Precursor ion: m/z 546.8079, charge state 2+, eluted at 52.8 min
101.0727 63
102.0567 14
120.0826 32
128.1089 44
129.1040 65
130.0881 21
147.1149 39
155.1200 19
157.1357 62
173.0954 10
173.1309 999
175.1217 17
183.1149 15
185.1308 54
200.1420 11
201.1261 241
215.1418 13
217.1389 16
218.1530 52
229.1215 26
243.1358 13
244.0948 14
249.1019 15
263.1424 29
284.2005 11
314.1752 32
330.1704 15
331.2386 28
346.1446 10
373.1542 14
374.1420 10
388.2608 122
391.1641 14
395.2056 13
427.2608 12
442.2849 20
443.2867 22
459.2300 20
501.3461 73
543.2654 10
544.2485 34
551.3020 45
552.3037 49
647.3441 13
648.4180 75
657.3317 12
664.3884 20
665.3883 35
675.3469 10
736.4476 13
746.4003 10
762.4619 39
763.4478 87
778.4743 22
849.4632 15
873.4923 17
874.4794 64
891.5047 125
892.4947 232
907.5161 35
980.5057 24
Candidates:
  TVEN(deam)FLGLAK (98%)
Mods: deamidation on N4 | Formula: C50H81N11O16 | Share of listed intensity explained: 71% | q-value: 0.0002 | Protein: Peptidyl-prolyl cis-trans isomerase (CKN69_05290, A0A2R8A264) | Protein positions: 39-48 | Neutral mass: 1091.601 Da | Residues whose order the peaks leave open: T1-V2
Peak identities: 102.0567 (imm E), 120.0826 (imm F), 129.1040 (y1-H2O), 130.0881 (y1-NH3), 147.1149 (y1), 157.1357 (int. LA-CO), 173.1309 (a2), 183.1149 (b2-H2O), 185.1308 (int. LA), 200.1420 (y2-H2O), 201.1261 (b2), 218.1530 (y2), 229.1215 (int. VE), 284.2005 (int. LGL), 330.1704 (b3), 331.2386 (y3), 388.2608 (y4), 501.3461 (y5), 648.4180 (y6), 763.4478 (y7), 874.4794 (y8-H2O), 892.4947 (y8)

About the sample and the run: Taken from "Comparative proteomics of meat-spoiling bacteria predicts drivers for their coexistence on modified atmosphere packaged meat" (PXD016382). The sample: material: bacterial cells; medium: meat simulation medium; time: exponential growth phase. Digestion protease: trypsin. The peptide ions were fragmented by HCD; the mass spectrometer was Q Exactive HF-X.